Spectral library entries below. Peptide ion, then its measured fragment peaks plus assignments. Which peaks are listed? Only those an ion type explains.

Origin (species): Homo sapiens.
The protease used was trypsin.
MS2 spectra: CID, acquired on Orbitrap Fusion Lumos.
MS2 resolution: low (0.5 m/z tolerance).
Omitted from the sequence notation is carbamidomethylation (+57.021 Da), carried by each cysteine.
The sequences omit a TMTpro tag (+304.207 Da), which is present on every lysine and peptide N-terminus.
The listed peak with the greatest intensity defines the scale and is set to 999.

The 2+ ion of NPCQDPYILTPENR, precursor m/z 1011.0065
391.21  15 a1
418.16  18 y3
419.20  159 b1
420.11  12 b1 iso1
515.13  106 y4
616.17  69 y5
729.30  90 y6
804.25  29 b4
842.26  28 y7
902.33  18 b5-NH3
919.33  763 b5
920.51  70 b5 iso1
1084.50  31 y9-H2O
1102.69  999 y9
1179.62  37 b7
1217.48  28 y10
1292.62  80 b8
1405.72  109 b9
1506.65  93 b10
1507.57  19 b10 iso1
1584.63  12 y13-H2O
1602.66  290 y13
1603.55  53 y13 iso1
1732.76  28 b12
Match confidence: 99%

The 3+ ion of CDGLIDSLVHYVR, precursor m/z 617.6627
274.15  76 y2
287.77  151 y4(2+)
337.25  138 y5(2+)
432.31  362 b5(2+)
437.33  865 y7(2+) or y3
465.19  65 b1
494.70  182 y8(2+)
533.41  410 b7(2+)
551.19  265 y9(2+)
574.21  835 y4
575.39  256 y4 iso1
580.34  267 b2
581.21  115 b2 iso1
611.73  598 prec-H2O(3+)
637.29  669 b3
639.22  50 b9(2+)
673.22  639 y5
674.21  244 y5 iso1
707.99  439 b10(2+)
750.23  999 b4
751.31  366 b4 iso1
786.47  176 y6
787.61  50 y6 iso1
789.55  186 b11(2+)
838.87  181 b12(2+)
863.40  145 b5
864.52  75 b5 iso1
873.40  184 y7
874.45  125 y7 iso1
978.27  202 b6
979.33  103 b6 iso1
988.34  381 y8
989.36  262 y8 iso1
1047.44  167 b7-H2O
1048.52  90 b7-H2O iso1
1065.37  73 b7
1066.45  56 b7 iso1
1101.42  93 y9
1277.62  81 b9
1278.78  72 b9 iso1
Match confidence: 99%

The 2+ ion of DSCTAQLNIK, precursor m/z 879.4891
420.27  313 b1
451.35  660 y1
564.25  337 y2
667.13  119 b3
678.32  550 y3
768.13  103 b4
791.34  605 y4
839.14  130 b5
840.04  80 b5 iso1
870.56  999 prec-H2O(2+)
902.42  105 y5-NH3
919.39  107 y5
967.41  449 b6
990.72  218 y6
1080.50  389 b7
1081.65  86 b7 iso1
1091.58  151 y7
1194.55  460 b8
1251.49  60 y8
1279.54  60 a9
1307.63  661 b9
1308.64  240 b9 iso1
1338.73  703 y9
Match confidence: 99%

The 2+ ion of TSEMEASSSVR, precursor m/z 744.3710
406.32  259 b1
493.20  98 b2
535.16  100 y5
594.23  112 a3
606.19  999 y6
607.09  74 y6 iso1
622.30  602 b3
753.33  179 b4
854.42  100 a5
866.31  665 y8
882.27  928 b5
953.35  301 b6
995.45  175 y9
1040.46  188 b7
1082.44  596 y10
1083.47  80 y10 iso1
1109.42  75 b8-H2O
1127.39  117 b8
1214.46  91 b9
1295.55  274 b10-H2O
1313.50  100 b10
Match confidence: 99%